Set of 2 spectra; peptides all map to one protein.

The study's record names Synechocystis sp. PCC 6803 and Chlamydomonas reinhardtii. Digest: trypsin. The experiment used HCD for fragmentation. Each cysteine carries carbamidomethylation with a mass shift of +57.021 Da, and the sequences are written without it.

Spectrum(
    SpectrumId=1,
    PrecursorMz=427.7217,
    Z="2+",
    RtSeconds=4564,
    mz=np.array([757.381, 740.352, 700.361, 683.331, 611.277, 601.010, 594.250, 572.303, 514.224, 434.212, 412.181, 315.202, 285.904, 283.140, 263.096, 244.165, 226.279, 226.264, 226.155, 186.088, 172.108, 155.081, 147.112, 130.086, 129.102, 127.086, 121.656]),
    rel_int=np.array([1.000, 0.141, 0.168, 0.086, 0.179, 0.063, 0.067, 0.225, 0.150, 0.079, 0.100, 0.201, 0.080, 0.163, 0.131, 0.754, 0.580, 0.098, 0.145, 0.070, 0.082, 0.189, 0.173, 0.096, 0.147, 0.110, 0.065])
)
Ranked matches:
1. PGQEQAPK (confident)
Peak identities:
127.086: a2
129.102: y1-H2O
130.086: y1-NH3
147.112: y1
155.081: b2
186.088: internal GQ
226.155: y2-H2O
244.165: y2
283.140: b3
315.202: y3
412.181: b4
572.303: y5
594.250: b6-NH3
611.277: b6
683.331: y6-NH3
700.361: y6
740.352: y7-NH3
757.381: y7

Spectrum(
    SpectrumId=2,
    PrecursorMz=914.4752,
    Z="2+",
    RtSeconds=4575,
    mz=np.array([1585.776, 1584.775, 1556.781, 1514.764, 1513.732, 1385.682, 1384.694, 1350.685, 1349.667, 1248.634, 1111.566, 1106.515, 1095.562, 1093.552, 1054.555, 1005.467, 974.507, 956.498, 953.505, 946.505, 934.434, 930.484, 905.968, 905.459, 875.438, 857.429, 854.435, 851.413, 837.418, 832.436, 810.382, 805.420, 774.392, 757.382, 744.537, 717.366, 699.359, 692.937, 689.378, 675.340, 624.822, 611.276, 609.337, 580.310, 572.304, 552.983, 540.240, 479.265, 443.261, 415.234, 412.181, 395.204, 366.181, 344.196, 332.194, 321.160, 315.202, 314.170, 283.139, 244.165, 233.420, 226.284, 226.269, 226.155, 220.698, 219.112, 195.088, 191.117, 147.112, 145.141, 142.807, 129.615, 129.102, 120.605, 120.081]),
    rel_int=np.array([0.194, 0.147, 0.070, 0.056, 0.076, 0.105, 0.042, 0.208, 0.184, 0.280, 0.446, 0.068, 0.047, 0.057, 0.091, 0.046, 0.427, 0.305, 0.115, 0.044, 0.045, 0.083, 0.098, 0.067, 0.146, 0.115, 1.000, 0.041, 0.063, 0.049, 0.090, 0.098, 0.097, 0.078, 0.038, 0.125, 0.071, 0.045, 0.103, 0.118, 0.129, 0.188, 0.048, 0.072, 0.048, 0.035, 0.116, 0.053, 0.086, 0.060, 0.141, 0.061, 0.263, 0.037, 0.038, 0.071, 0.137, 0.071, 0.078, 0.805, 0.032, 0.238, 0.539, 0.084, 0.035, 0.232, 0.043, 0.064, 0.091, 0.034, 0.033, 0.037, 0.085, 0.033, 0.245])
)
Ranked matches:
1. FAFLTHGTVPGQEQAPK (confident)
Peak identities:
120.081: imm F
129.102: y1-H2O
147.112: y1
191.117: a2
195.088: internal HG
219.112: b2
226.155: y2-H2O
244.165: y2
283.139: internal PGQ
315.202: y3
332.194: internal AFL
366.181: b3
395.204: internal HGTV
412.181: internal PGQE
443.261: y4
479.265: b4
540.240: internal PGQEQ
572.304: y5
580.310: b5
611.276: internal PGQEQA
624.822: y12 2+
675.340: y13 2+
689.378: a6
699.359: b6-H2O
717.366: b6
757.382: y7
774.392: b7
805.420: y15 2+
837.418: y8-NH3
854.435: y8
857.429: b8-H2O
875.438: b8
905.459: precursor-H2O 2+
905.968: precursor-H2O 2+ iso1
953.505: y9
956.498: b9-H2O
974.507: b9
1054.555: y10
1093.552: y11-H2O
1111.566: y11
1248.634: y12
1349.667: y13
1385.682: b13
1513.732: b14
1556.781: a15
1584.775: b15
1585.776: b15 iso1

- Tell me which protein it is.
  TROVE domain-containing protein (CHLRE_17g725750v5, A0A2K3CQL0, Chlamydomonas reinhardtii).

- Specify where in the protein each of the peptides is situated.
  FAFLTHGTVPGQEQAPK (350-366), PGQEQAPK (359-366).

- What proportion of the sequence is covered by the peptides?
  In residues: 17 of 744, or 2%.